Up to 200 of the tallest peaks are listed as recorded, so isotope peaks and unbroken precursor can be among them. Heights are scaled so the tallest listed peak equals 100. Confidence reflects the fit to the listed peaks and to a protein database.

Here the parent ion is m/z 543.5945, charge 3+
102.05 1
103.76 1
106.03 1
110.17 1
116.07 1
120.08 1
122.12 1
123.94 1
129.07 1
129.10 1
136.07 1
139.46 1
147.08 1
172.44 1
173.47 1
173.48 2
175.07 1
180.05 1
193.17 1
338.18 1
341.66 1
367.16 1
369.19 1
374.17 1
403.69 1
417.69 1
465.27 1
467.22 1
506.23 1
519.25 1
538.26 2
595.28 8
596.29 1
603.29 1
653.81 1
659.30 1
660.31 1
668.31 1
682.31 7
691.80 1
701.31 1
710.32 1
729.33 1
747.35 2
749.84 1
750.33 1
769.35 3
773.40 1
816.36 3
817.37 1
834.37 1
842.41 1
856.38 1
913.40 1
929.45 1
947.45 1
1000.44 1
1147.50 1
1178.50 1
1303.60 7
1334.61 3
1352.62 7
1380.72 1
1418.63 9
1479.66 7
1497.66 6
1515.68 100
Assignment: IPDRFSGSSSGAERY
How sure: 99%
Formula: C69H105N21O25
Calculated monoisotopic mass: 1627.7590 Da
Mass error: +1.6 ppm
Bond coverage: 12 of 14
Protein match: Immunoglobulin lambda variable 4-69 (IGLV4-69, A0A075B6H9)
Protein positions: 82-96
Precursor neutral mass: 1627.762 Da
Order taken from the database: F5-S6, R14-Y15
Fragment ions: 102.05 (imm(E)), 120.08 (imm(F)), 129.07 (GA internal), 136.07 (imm(Y)), 147.08 (SS-CO internal), 175.07 (SS internal), 338.18 (y2), 341.66 (y6^2), 369.19 (PDR internal), 467.22 (y3), 506.23 (DRFS internal), 538.26 (y4), 595.28 (y5), 596.29 (y5+i), 603.29 (PDRFS internal), 660.31 (PDRFSG internal), 682.31 (y6), 749.84 (y14-NH3^2), 750.33 (y14-NH3^2+i), 769.35 (y7), 773.40 (b7), 842.41 (b8-H2O), 856.38 (y8), 913.40 (y9), 929.45 (b9-H2O), 947.45 (b9), 1147.50 (y11), 1303.60 (y12), 1418.63 (y13), 1497.66 (y14-H2O), 1515.68 (y14)

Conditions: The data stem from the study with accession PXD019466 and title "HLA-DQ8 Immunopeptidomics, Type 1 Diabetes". Sample from Homo sapiens. Recorded for this sample: material: B lymphoblastoid cells (EBV-transformed), HLA-DQ8 immunopurified peptides; extract: anti-HLA-DQ immunoaffinity, acid elution. Keep in mind that nobody digested this sample with a protease before measuring it. The data come from Orbitrap Fusion.